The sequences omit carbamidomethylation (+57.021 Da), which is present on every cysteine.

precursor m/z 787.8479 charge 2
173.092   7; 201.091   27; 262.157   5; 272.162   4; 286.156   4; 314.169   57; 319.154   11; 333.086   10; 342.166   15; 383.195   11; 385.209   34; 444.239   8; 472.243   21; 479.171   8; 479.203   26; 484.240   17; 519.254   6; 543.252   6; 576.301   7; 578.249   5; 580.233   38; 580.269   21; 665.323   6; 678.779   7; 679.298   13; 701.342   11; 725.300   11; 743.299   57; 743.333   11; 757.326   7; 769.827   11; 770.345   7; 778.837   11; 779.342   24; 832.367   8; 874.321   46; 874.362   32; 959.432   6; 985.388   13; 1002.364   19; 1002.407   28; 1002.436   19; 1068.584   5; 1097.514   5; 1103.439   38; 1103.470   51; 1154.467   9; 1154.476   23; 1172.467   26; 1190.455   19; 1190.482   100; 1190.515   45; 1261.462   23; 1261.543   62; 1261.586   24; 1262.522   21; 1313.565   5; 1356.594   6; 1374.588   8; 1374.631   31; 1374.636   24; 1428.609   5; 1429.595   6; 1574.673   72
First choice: AELASTQMYTCGDK 99%
Mods: only the fixed ones; Elemental formula: C64H103N17O25S2; Monoisotopic mass: 1573.6752 Da; Error: +3.8 ppm; Intensity explained: 48%; Protein: CUB domain-containing protein (D915_006521, A0A4E0R6V9); Position in protein: 105-118
Fragment annotation: y5 (580.233), y6 (743.299), y8 (1002.407), y9 (1103.439), y10 (1190.482), y11 (1261.543), y12 (1374.588), b2 (201.091), b3 (314.169), b4 (385.209), b5 (472.243), b7 (701.342), b12 (1313.565), y6-H2O (725.300), y8-NH3 (985.388), y10-H2O (1172.467), y12-H2O (1356.594), y12-NH3 2+ (679.298), y13-H2O 2+ (743.333), a2 (173.092), precursor-H2O 2+ (778.837), precursor-NH3 2+ (779.342), internal-LAS (272.162), internal-CGD (333.086)

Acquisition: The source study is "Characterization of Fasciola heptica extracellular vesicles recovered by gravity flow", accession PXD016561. Species of origin: Fasciola hepatica. Conditions of this sample: material: extracellular vesicles from excretory-secretory products; time: adult stage, 5 h culture; extract: gravity flow dialysis isolation. Enzyme used for proteolysis: trypsin.